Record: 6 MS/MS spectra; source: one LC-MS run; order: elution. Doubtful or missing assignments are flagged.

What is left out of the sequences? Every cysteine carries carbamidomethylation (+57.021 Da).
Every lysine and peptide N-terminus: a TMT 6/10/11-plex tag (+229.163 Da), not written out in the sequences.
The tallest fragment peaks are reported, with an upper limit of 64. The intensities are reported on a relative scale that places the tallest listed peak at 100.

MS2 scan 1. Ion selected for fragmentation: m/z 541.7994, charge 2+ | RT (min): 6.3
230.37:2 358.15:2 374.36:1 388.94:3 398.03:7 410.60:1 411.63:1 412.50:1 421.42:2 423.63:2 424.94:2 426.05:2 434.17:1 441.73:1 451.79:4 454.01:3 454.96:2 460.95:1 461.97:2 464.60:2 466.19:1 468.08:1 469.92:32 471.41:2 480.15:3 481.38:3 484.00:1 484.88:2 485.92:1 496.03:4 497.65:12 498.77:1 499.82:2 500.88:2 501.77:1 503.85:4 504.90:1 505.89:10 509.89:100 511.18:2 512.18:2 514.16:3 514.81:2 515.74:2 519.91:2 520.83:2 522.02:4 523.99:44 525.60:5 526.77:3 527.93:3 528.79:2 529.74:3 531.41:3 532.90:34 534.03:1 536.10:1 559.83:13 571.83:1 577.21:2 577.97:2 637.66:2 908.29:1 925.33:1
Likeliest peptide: no confident match
Precursor neutral mass: 1081.584 Da

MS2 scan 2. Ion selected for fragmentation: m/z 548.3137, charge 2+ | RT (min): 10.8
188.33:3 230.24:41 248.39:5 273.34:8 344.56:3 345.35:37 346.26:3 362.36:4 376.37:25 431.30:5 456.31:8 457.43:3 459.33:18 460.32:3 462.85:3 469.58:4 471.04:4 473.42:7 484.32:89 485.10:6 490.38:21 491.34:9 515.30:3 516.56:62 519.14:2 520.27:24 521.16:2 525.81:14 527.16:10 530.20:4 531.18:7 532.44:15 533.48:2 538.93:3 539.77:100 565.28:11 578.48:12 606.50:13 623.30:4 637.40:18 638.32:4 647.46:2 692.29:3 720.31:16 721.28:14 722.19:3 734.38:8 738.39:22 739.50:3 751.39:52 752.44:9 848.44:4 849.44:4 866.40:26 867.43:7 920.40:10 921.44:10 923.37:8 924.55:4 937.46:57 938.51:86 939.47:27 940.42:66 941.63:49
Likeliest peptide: unassigned
Precursor neutral mass: 1094.613 Da

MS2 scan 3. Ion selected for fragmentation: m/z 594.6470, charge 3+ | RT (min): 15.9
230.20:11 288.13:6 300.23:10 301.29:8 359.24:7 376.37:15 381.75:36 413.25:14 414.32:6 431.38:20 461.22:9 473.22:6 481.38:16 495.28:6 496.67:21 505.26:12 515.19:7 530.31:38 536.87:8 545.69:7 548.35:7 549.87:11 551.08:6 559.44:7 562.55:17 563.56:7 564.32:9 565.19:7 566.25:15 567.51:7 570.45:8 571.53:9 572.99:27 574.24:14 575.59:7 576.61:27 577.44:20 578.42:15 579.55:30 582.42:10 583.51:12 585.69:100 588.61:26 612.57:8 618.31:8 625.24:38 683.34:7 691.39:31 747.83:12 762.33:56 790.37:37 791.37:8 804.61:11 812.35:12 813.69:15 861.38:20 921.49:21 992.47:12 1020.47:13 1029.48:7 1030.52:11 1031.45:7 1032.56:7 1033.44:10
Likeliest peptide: not identified
Precursor neutral mass: 1780.919 Da

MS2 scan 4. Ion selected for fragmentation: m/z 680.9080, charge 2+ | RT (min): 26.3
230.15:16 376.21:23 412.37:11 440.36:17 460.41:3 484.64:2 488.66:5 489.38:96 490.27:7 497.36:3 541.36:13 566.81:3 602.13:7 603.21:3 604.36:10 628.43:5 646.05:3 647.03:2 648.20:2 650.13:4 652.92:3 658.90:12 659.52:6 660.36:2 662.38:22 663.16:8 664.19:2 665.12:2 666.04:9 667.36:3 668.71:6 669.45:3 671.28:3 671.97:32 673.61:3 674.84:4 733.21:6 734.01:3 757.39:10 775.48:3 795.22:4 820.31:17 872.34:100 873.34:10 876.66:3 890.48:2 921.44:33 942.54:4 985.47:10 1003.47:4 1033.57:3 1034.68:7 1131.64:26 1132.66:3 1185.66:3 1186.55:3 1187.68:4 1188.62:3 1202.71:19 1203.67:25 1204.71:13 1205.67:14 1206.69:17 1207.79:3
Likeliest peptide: PITSEDIK, probability 90%
Matched intensity: 57%; Precursor neutral mass: 1359.801 Da
Identified fragments:
- y_1, 376.21
- a_2, 412.37
- b_2, 440.36
- y_2, 489.38
- y_2 13C, 490.27
- b_3, 541.36
- y_3, 604.36
- b_4, 628.43
- parent-H2O(2+), 671.97
- b_5, 757.39
- y_5, 820.31
- b_6, 872.34
- b_6 13C, 873.34
- y_6, 921.44
- b_7, 985.47
- y_7, 1034.68

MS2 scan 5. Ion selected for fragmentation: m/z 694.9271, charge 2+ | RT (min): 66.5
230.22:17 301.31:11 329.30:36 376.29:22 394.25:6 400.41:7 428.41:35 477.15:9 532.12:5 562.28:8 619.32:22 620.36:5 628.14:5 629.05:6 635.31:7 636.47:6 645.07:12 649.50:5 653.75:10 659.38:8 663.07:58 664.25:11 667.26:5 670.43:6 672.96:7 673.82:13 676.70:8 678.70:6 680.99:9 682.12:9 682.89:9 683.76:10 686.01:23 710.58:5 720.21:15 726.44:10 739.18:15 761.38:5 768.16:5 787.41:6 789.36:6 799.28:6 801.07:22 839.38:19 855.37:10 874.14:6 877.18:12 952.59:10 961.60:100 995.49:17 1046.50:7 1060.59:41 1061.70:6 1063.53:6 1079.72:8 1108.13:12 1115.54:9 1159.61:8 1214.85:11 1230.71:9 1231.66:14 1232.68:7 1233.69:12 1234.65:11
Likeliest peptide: VVPSGGLLYVR, probability 95%
Matched intensity: 47%; Source protein: Zinc finger protein ZFPM1 (Zfpm1, O35615); Protein positions: 193-203; Precursor neutral mass: 1387.840 Da
Identified fragments:
- a_1, 301.31
- b_1, 329.30
- a_2, 400.41
- b_2, 428.41
- y_5, 663.07
- y_5 13C, 664.25
- parent-H2O(2+), 686.01
- y_6, 720.21
- b_6, 726.44
- b_7, 839.38
- b_8, 952.59
- y_9, 961.60
- y_10, 1060.59
- y_10 13C, 1061.70
- b_9, 1115.54
- b_10, 1214.85

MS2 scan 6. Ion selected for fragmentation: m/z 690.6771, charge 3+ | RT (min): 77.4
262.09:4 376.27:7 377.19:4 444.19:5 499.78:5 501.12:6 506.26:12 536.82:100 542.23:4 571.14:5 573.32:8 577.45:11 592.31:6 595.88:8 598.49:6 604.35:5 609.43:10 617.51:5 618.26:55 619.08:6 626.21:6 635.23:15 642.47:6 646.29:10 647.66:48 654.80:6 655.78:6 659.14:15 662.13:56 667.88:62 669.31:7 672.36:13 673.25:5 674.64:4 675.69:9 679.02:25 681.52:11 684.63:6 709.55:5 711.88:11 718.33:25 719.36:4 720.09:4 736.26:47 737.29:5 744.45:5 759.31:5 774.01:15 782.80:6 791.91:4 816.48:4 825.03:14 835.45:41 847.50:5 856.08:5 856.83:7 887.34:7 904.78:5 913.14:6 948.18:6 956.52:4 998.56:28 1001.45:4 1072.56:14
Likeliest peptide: MVIWGANAYVTEEDSR, probability 99%
Matched intensity: 53%; Source protein: Serine hydrolase BPHL (Bphl, Q8R164); Protein positions: 159-174; Precursor neutral mass: 2069.009 Da
Identified fragments:
- y_2, 262.09
- y_8(2+), 499.78
- y_4, 506.26
- b_8(2+), 536.82
- b_3, 573.32
- y_10(2+), 592.31
- b_9-H2O(2+), 609.43
- b_9(2+), 618.26
- y_5, 635.23
- b_10(2+), 667.88
- b_11(2+) or y_6-H2O, 718.33
- y_6, 736.26
- y_6 13C, 737.29
- b_12-H2O(2+), 774.01
- b_5, 816.48
- y_7, 835.45
- y_8, 998.56
- b_7, 1001.45
- b_8, 1072.56

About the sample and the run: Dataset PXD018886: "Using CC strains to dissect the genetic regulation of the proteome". The sample was sourced from Mus musculus. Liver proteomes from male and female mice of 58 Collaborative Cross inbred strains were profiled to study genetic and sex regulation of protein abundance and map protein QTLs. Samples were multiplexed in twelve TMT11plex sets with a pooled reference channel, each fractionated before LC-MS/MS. Conditions of this sample: material: liver; strain: Collaborative Cross inbred strains (mixed); mixed: 10 Collaborative Cross mice of both sexes plus pooled reference channel. enzyme=trypsin. How were the spectra acquired? On Orbitrap Fusion Lumos, using CID. Fragment tolerance: 0.5 m/z.